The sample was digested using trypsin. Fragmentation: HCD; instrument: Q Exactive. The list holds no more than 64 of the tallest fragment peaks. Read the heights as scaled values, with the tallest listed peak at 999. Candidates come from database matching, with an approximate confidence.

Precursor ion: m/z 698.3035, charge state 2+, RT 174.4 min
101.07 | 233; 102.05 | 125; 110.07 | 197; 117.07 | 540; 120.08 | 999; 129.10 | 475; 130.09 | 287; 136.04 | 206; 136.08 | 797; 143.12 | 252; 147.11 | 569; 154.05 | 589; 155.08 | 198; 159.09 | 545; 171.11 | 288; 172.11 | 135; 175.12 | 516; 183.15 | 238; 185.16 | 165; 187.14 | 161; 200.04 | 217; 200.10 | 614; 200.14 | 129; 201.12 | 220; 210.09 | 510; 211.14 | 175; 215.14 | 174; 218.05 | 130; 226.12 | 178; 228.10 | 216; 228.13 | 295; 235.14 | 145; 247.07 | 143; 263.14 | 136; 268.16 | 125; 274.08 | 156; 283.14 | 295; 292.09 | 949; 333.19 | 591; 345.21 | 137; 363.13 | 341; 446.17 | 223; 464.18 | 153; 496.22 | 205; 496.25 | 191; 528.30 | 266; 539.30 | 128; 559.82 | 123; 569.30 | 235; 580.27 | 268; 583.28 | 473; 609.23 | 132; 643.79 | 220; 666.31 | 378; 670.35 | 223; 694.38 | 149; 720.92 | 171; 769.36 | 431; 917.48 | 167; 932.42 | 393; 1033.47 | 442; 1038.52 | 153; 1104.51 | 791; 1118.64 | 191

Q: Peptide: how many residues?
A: It contains 10 residues.

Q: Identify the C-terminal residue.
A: Lysine (K).

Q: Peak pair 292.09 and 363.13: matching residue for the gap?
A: The gap is 71.04, which matches alanine (A), residue mass 71.04.

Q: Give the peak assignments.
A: 147.11 is y1 | 333.19 is y2 | 583.28 is y4 | 769.36 is y5 | 932.42 is y6 | 1033.47 is y7 | 1104.51 is y8 | 292.09 is b2 | 363.13 is b3 | 464.18 is b4 | 129.10 is y1-18 | 130.09 is y1-17 | 228.10 is b2-64 | 274.08 is b2-18 | 446.17 is b4-18 | 609.23 is b5-18 | 117.07 is a1 | 666.31 is precursor-64^2+ | 136.08 is imm(Y) | 159.09 is imm(W)

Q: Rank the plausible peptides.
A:
1. (+57.02)-SM(+15.99)ATYWSYWK (90%)

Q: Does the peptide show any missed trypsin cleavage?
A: Zero.

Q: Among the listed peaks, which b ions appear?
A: b2, b3 and b4.